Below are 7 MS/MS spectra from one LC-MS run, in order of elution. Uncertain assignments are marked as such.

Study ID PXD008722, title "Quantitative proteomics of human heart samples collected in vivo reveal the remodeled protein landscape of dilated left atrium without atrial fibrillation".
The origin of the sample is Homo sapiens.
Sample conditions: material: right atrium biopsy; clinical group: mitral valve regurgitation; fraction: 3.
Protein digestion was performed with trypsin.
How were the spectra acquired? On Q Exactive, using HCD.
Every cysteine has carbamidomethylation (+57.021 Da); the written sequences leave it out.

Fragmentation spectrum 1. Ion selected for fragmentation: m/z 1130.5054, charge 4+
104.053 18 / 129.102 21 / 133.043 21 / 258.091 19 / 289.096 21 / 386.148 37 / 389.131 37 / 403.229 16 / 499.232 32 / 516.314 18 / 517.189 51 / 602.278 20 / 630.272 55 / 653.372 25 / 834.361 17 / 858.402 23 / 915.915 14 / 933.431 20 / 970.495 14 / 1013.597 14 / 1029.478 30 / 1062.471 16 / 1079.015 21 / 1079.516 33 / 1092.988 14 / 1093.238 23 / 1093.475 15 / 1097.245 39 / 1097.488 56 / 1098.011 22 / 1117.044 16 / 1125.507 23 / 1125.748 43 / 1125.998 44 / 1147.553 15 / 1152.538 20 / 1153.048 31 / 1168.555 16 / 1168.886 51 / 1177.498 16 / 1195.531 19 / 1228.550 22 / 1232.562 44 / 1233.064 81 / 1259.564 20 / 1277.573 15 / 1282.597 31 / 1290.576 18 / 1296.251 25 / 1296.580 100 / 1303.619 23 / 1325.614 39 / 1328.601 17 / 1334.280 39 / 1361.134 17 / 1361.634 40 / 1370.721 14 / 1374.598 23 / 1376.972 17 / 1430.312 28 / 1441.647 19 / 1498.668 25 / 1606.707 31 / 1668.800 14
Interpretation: MPCQIGFVEDKSENCASVCFVNLDVNKDECSTEHLQQK at M+3 [0.75]; or MPCQIGFVEDKSEN[Deamidated]CASVCFVNLDVNKDECSTEHLQQK at M+2 [0.20]
The extra dalton could be deamidation or an isotope peak.
Protein: A-kinase anchor protein SPHKAP (SPHKAP, Q2M3C7) | Neutral mass: 4517.992 Da (M+3 peak)
Peak assignments, assuming the first:
104.053 18 immonium M / 129.102 21 y1-H2O / 133.043 21 immonium C(cam) / 258.091 19 ? / 289.096 21 ? / 386.148 37 int(PCQ) / 389.131 37 b3 / 403.229 16 y3 / 499.232 32 int(PCQI) / 516.314 18 y4 / 517.189 51 b4 / 602.278 20 a5 / 630.272 55 b5 / 653.372 25 y5 / 834.361 17 b7 / 858.402 23 y14(2+) / 915.915 14 y15(2+) / 933.431 20 b8 / 970.495 14 y8 / 1013.597 14 ? / 1029.478 30 y17(2+) / 1062.471 16 b9 / 1079.015 21 y18(2+) / 1079.516 33 y18(2+) 13C / 1092.988 14 ? / 1093.238 23 ? / 1093.475 15 ? / 1097.245 39 ? / 1097.488 56 ? / 1098.011 22 ? / 1117.044 16 ? / 1125.507 23 ? / 1125.748 43 ? / 1125.998 44 ? / 1147.553 15 ? / 1152.538 20 y19(2+) / 1153.048 31 y19(2+) 13C / 1168.555 16 ? / 1168.886 51 ? / 1177.498 16 b10 / 1195.531 19 ? / 1228.550 22 ? / 1232.562 44 y20(2+) / 1233.064 81 y20(2+) 13C / 1259.564 20 y10 / 1277.573 15 ? / 1282.597 31 ? / 1290.576 18 ? / 1296.251 25 y33(3+) / 1296.580 100 y33(3+) 13C / 1303.619 23 ? / 1325.614 39 y22(2+) / 1328.601 17 ? / 1334.280 39 ? / 1361.134 17 y23(2+) / 1361.634 40 y23(2+) 13C / 1370.721 14 ? / 1374.598 23 y11 / 1376.972 17 ? / 1430.312 28 ? / 1441.647 19 ? / 1498.668 25 ? / 1606.707 31 ? / 1668.800 14 ?

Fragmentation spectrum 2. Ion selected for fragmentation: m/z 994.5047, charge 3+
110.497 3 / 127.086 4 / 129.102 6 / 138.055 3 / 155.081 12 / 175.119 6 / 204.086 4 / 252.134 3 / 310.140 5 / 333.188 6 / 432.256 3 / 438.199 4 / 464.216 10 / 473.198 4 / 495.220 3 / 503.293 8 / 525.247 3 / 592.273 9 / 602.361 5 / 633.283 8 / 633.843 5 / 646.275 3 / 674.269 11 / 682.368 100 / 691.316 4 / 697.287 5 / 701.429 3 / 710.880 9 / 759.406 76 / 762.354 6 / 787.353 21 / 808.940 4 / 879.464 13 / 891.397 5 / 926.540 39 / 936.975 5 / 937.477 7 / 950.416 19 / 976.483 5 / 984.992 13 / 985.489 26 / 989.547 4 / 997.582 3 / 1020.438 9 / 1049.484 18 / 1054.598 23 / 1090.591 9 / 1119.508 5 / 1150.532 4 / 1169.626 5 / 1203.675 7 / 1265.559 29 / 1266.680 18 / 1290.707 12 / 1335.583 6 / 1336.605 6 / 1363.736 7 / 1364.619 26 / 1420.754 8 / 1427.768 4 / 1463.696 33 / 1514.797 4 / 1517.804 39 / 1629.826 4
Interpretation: AACYAHLYVTDVVPGPPDGAPQVVAVTGR at M+1 [0.99]
Calculated monoisotopic mass: 2979.4913 Da | Protein: Striated muscle preferentially expressed protein kinase (SPEG, Q15772) | Neutral mass: 2980.492 Da (M+1 peak)
Peak assignments:
110.497 3 ? / 127.086 4 int(PG-CO) / 129.102 6 ? / 138.055 3 ? / 155.081 12 int(PG) / 175.119 6 y1 / 204.086 4 ? / 252.134 3 int(PGP) / 310.140 5 int(PPD) / 333.188 6 y3 / 432.256 3 y4 / 438.199 4 int(PPDGA) / 464.216 10 int(PGPPD) / 473.198 4 ? / 495.220 3 ? / 503.293 8 y5 / 525.247 3 b9(2+) / 592.273 9 ? / 602.361 5 y6 / 633.283 8 b11(2+) / 633.843 5 y13(2+) / 646.275 3 a6 / 674.269 11 b6 / 682.368 100 y14(2+) / 691.316 4 ? / 697.287 5 ? / 701.429 3 y7 / 710.880 9 y15(2+) / 759.406 76 y16(2+) / 762.354 6 ? / 787.353 21 b7 / 808.940 4 y17(2+) / 879.464 13 ? / 891.397 5 ? / 926.540 39 y9 / 936.975 5 ? / 937.477 7 ? / 950.416 19 b8 / 976.483 5 ? / 984.992 13 ? / 985.489 26 ? / 989.547 4 ? / 997.582 3 y10 / 1020.438 9 ? / 1049.484 18 b9 / 1054.598 23 y11 / 1090.591 9 ? / 1119.508 5 ? / 1150.532 4 b10 / 1169.626 5 y12 / 1203.675 7 ? / 1265.559 29 b11 / 1266.680 18 y13 / 1290.707 12 ? / 1335.583 6 ? / 1336.605 6 ? / 1363.736 7 y14 / 1364.619 26 b12 / 1420.754 8 y15 / 1427.768 4 ? / 1463.696 33 b13 / 1514.797 4 ? / 1517.804 39 y16 / 1629.826 4 ?

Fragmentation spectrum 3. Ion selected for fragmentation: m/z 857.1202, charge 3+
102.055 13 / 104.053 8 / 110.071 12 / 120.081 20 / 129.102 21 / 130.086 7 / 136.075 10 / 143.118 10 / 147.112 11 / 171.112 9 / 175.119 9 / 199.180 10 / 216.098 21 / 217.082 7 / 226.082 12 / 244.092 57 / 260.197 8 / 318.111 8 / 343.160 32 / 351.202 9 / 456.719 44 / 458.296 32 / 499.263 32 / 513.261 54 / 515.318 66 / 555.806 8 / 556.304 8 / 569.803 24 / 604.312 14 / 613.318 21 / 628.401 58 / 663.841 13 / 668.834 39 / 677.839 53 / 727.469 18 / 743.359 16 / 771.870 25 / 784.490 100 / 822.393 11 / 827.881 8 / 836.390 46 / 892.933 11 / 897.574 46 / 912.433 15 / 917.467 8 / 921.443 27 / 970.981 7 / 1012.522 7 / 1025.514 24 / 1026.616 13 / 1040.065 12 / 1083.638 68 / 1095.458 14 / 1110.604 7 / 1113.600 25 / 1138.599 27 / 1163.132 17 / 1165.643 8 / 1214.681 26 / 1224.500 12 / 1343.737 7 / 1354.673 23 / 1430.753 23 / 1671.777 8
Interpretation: NEVFHREIISEMGELGVLGPTIK at M+1 [0.99]
Calculated monoisotopic mass: 2567.3418 Da | Protein: Glutaryl-CoA dehydrogenase, mitochondrial (GCDH, Q92947) | Neutral mass: 2568.339 Da (M+1 peak)
Peak assignments:
102.055 13 immonium E / 104.053 8 immonium M / 110.071 12 immonium H / 120.081 20 immonium F / 129.102 21 y1-H2O / 130.086 7 y1-NH3 / 136.075 10 ? / 143.118 10 int(LG-CO) / 147.112 11 y1 / 171.112 9 int(LG) / 175.119 9 ? / 199.180 10 ? / 216.098 21 a2 / 217.082 7 int(SE) / 226.082 12 b2-H2O / 244.092 57 b2 / 260.197 8 y2 / 318.111 8 int(EMG) / 343.160 32 b3 / 351.202 9 ? / 456.719 44 b7(2+) / 458.296 32 y4 / 499.263 32 ? / 513.261 54 b8(2+) / 515.318 66 y5 / 555.806 8 ? / 556.304 8 ? / 569.803 24 b9(2+) / 604.312 14 b10-H2O(2+) / 613.318 21 b10(2+) / 628.401 58 y6 / 663.841 13 ? / 668.834 39 b11-H2O(2+) / 677.839 53 b11(2+) / 727.469 18 y7 / 743.359 16 b12(2+) / 771.870 25 b13(2+) / 784.490 100 y8 / 822.393 11 ? / 827.881 8 b14-NH3(2+) / 836.390 46 b14(2+) / 892.933 11 b15(2+) / 897.574 46 y9 / 912.433 15 b7 / 917.467 8 ? / 921.443 27 b16(2+) / 970.981 7 b17(2+) / 1012.522 7 ? / 1025.514 24 b8 / 1026.616 13 y10 / 1040.065 12 y19(2+) / 1083.638 68 y11 / 1095.458 14 ? / 1110.604 7 a9 / 1113.600 25 y20(2+) / 1138.599 27 b9 / 1163.132 17 y21(2+) / 1165.643 8 ? / 1214.681 26 y12 / 1224.500 12 ? / 1343.737 7 ? / 1354.673 23 b11 / 1430.753 23 y14 / 1671.777 8 b14

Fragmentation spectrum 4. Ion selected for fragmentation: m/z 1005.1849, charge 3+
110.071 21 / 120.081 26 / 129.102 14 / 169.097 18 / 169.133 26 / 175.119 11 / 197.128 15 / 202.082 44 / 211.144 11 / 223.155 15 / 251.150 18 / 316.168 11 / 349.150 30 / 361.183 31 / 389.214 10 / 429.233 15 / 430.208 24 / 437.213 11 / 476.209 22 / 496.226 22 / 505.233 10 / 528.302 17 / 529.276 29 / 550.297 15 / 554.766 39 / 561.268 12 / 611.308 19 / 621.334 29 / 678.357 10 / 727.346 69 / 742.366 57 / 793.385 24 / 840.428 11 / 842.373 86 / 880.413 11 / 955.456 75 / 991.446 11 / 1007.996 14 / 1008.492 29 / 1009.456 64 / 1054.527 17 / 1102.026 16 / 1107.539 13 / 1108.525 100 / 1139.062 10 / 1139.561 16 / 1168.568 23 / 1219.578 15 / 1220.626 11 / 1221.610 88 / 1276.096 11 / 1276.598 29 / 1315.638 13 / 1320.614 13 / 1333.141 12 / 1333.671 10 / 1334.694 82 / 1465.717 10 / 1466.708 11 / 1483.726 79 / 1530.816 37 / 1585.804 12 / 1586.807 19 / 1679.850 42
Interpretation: none found
Neutral mass: 3012.533 Da

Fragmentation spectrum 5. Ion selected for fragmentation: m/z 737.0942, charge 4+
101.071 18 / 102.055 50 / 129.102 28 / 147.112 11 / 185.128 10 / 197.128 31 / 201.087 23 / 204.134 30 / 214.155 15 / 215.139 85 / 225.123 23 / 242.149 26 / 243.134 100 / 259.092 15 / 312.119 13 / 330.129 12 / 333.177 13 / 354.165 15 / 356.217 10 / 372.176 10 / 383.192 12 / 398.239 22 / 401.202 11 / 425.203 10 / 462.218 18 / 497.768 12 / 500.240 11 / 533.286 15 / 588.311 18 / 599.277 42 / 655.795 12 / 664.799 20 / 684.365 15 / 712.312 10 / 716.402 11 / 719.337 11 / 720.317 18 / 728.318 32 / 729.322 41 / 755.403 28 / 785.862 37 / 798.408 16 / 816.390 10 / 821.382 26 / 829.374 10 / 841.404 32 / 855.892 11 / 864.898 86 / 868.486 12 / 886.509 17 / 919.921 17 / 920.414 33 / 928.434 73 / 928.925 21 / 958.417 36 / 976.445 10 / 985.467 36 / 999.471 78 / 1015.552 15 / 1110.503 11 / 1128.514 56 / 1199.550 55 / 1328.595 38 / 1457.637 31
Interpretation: Q[Deamidated]LEAEKM[Oxidation]ELQSALEEAEASLEHEEGK [0.99]
Calculated monoisotopic mass: 2944.3495 Da | Protein: Myosin-7 (MYH7, P12883) | Neutral mass: 2944.348 Da
Peak assignments:
101.071 18 immonium Q / 102.055 50 a1 / 129.102 28 y1-H2O / 147.112 11 y1 / 185.128 10 int(AL) / 197.128 31 ? / 201.087 23 int(EA) / 204.134 30 y2 / 214.155 15 int(LQ-CO) / 215.139 85 a2 / 225.123 23 b2-H2O / 242.149 26 int(LQ) / 243.134 100 b2 / 259.092 15 int(EE) / 312.119 13 int(EAE-H2O) / 330.129 12 int(EAE) / 333.177 13 y3 / 354.165 15 b3-H2O / 356.217 10 ? / 372.176 10 b3 / 383.192 12 ? / 398.239 22 ? / 401.202 11 int(SALE) / 425.203 10 b4-H2O / 462.218 18 y4 / 497.768 12 ? / 500.240 11 y9(2+) / 533.286 15 ? / 588.311 18 ? / 599.277 42 y5 / 655.795 12 y12-H2O(2+) / 664.799 20 y12(2+) / 684.365 15 ? / 712.312 10 ? / 716.402 11 ? / 719.337 11 ? / 720.317 18 y13-H2O(2+) / 728.318 32 y6 / 729.322 41 y13(2+) / 755.403 28 ? / 785.862 37 y14(2+) / 798.408 16 ? / 816.390 10 ? / 821.382 26 y15(2+) / 829.374 10 b7-H2O / 841.404 32 y7 / 855.892 11 y16-H2O(2+) / 864.898 86 y16(2+) / 868.486 12 ? / 886.509 17 ? / 919.921 17 y17-H2O(2+) / 920.414 33 y17-NH3(2+) / 928.434 73 y8 / 928.925 21 y17(2+) / 958.417 36 b8-H2O / 976.445 10 ? / 985.467 36 y18(2+) / 999.471 78 y9 / 1015.552 15 ? / 1110.503 11 y10-H2O / 1128.514 56 y10 / 1199.550 55 y11 / 1328.595 38 y12 / 1457.637 31 y13

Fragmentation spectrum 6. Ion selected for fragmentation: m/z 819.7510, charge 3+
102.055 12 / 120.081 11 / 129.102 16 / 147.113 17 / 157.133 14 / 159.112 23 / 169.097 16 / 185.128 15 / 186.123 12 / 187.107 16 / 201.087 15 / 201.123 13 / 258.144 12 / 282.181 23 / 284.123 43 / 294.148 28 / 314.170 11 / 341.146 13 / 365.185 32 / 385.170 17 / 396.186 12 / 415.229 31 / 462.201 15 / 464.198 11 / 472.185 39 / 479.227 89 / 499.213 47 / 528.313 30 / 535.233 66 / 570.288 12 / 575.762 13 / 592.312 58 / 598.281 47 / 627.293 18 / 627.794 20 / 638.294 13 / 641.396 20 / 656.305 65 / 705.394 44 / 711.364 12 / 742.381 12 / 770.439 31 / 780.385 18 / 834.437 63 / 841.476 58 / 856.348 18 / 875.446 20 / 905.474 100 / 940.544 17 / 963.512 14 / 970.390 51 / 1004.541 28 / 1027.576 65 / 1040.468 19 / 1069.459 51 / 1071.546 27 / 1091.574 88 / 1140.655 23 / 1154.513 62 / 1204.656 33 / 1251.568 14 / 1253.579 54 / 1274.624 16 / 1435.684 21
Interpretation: LAPAN[Deamidated]GMPTGENVISVAELINAM[Oxidation]K [0.95]
Calculated monoisotopic mass: 2456.2291 Da | Protein: Mitochondrial proton/calcium exchanger protein (LETM1, O95202) | Neutral mass: 2456.231 Da
Peak assignments:
102.055 12 immonium E / 120.081 11 ? / 129.102 16 y1-H2O / 147.113 17 y1 / 157.133 14 a2 / 159.112 23 int(SV-CO) / 169.097 16 int(AP) / 185.128 15 b2 / 186.123 12 ? / 187.107 16 int(SV) / 201.087 15 int(AE) / 201.123 13 int(IS) / 258.144 12 int(SVA) / 282.181 23 b3 / 284.123 43 int(PAN[Deamidated]) / 294.148 28 y2 / 314.170 11 int(AEL) / 341.146 13 int(PAN[Deamidated]G) / 365.185 32 y3 / 385.170 17 int(PTGE) / 396.186 12 ? / 415.229 31 y4-CH4SO / 462.201 15 y4-NH3 / 464.198 11 ? / 472.185 39 int(PAN[Deamidated]GM) / 479.227 89 y4 / 499.213 47 int(PTGEN) / 528.313 30 y5-CH4SO / 535.233 66 ? / 570.288 12 ? / 575.762 13 ? / 592.312 58 y5 / 598.281 47 int(PTGENV) / 627.293 18 ? / 627.794 20 ? / 638.294 13 b7-H2O / 641.396 20 y6-CH4SO / 656.305 65 b7 / 705.394 44 y6 / 711.364 12 ? / 742.381 12 ? / 770.439 31 y7-CH4SO / 780.385 18 ? / 834.437 63 y7 / 841.476 58 y8-CH4SO / 856.348 18 ? / 875.446 20 ? / 905.474 100 y8 / 940.544 17 y9-CH4SO / 963.512 14 ? / 970.390 51 ? / 1004.541 28 y9 / 1027.576 65 y10-CH4SO / 1040.468 19 b11 / 1069.459 51 ? / 1071.546 27 ? / 1091.574 88 y10 / 1140.655 23 y11-CH4SO / 1154.513 62 b12 / 1204.656 33 y11 / 1251.568 14 ? / 1253.579 54 b13 / 1274.624 16 ? / 1435.684 21 b15-H2O

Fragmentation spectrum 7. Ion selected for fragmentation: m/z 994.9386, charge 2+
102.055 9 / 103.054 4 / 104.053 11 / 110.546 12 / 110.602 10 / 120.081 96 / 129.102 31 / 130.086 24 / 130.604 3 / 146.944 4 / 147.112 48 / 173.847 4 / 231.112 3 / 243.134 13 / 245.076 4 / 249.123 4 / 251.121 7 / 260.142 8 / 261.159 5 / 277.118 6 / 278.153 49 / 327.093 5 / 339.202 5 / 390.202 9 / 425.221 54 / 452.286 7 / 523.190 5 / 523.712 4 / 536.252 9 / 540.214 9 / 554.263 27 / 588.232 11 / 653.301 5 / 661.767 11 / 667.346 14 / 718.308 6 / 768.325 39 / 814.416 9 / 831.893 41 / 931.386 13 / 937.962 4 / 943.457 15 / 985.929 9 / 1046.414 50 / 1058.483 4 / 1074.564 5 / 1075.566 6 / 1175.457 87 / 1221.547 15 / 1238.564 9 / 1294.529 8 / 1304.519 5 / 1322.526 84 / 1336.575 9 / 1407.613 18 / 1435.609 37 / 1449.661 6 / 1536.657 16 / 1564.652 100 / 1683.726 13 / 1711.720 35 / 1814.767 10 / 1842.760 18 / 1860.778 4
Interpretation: N[Ammonia-loss]NDGRIDYDEFLEFMK [0.35]; or NN[Ammonia-loss]DGRIDYDEFLEFMK [0.35]; or another sequence or form [0.30]
Localization is not certain.
Neutral mass: 1987.863 Da
Peak assignments, assuming the first:
102.055 9 immonium E / 103.054 4 ? / 104.053 11 immonium M / 110.546 12 ? / 110.602 10 ? / 120.081 96 immonium F / 129.102 31 y1-H2O / 130.086 24 y1-NH3 / 130.604 3 ? / 146.944 4 ? / 147.112 48 y1 / 173.847 4 ? / 231.112 3 ? / 243.134 13 int(LE) / 245.076 4 int(DE) / 249.123 4 int(EF-CO) / 251.121 7 ? / 260.142 8 y2-H2O / 261.159 5 int(FL) / 277.118 6 int(EF) / 278.153 49 y2 / 327.093 5 b3 / 339.202 5 ? / 390.202 9 int(EFL) / 425.221 54 y3 / 452.286 7 ? / 523.190 5 b5-NH3 / 523.712 4 b9(2+) / 536.252 9 y4-H2O / 540.214 9 b5 / 554.263 27 y4 / 588.232 11 b10(2+) / 653.301 5 b6 / 661.767 11 b11(2+) / 667.346 14 y5 / 718.308 6 b12(2+) / 768.325 39 b7 / 814.416 9 y6 / 831.893 41 y13(2+) / 931.386 13 b8 / 937.962 4 ? / 943.457 15 y7 / 985.929 9 precursor-H2O(2+) / 1046.414 50 b9 / 1058.483 4 y8 / 1074.564 5 ? / 1075.566 6 ? / 1175.457 87 b10 / 1221.547 15 y9 / 1238.564 9 ? / 1294.529 8 a11 / 1304.519 5 b11-H2O / 1322.526 84 b11 / 1336.575 9 y10 / 1407.613 18 a12 / 1435.609 37 b12 / 1449.661 6 y11 / 1536.657 16 a13 / 1564.652 100 b13 / 1683.726 13 a14 / 1711.720 35 b14 / 1814.767 10 a15 / 1842.760 18 b15 / 1860.778 4 ?